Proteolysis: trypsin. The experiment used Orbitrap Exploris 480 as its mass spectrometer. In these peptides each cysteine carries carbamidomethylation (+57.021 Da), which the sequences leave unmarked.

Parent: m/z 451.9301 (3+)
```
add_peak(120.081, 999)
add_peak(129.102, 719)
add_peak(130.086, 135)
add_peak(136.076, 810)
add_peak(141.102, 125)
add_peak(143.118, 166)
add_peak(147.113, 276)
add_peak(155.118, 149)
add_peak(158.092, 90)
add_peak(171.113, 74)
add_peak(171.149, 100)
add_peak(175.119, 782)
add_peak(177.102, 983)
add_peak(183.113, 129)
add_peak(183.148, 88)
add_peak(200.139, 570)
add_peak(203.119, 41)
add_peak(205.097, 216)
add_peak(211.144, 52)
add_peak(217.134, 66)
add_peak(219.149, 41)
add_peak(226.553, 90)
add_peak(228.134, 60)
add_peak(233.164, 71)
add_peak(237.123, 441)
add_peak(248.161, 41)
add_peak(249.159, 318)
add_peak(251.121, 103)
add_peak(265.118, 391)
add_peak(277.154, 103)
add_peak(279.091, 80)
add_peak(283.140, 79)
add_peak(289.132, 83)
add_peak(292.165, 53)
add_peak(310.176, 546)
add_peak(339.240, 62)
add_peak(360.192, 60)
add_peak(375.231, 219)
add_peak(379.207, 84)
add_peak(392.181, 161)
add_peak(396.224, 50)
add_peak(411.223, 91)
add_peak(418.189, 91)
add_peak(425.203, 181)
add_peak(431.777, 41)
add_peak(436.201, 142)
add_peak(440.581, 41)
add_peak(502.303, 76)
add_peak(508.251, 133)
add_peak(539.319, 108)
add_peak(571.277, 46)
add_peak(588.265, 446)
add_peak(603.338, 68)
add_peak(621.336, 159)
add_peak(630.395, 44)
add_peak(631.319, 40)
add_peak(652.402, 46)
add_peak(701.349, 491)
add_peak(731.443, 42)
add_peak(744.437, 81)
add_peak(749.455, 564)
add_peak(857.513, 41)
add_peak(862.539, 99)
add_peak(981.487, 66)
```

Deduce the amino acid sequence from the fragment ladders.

A precursor at m/z 451.9301 with charge 3+ means a neutral mass of 1352.768 Da.

y ladder as read from the C-terminus, with water plus a proton (19.018) as the base:
y1 147.113: +128.095 = K
y2 248.161: +101.048 = T
y3 411.223: +163.062 = Y
y4 539.319: +128.096 = K
y5 652.402: +113.083 = L/I
y6 749.455: +97.053 = P
y7 862.539: +113.084 = L/I
Intact peptide (MH+) less the final y ion: 491.24 = a stretch that the mass alone does not identify

Putting the steps together: [gap 491.24]LPLKYTK. This is not a full sequence. I and L are not distinguished.

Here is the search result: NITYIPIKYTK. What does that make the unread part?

491.24: NITY, 491.238 by calculation
Peptide mass: 1352.770 Da (calculated).

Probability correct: 99%
Fragment annotation: 136.076 is imm. Y | 129.102 is y1-H2O | 200.139 is a2 | 749.455 is y6 | 147.113 is y1 | 375.231 is y6 2+ | 130.086 is y1-NH3 | 539.319 is y4 | 862.539 is y7 | 411.223 is y3 | 502.303 is int(PIKY) | 339.240 is int(PIK) | 228.134 is b2 | 652.402 is y5 | 731.443 is y6-H2O | 248.161 is y2 | 431.777 is y7 2+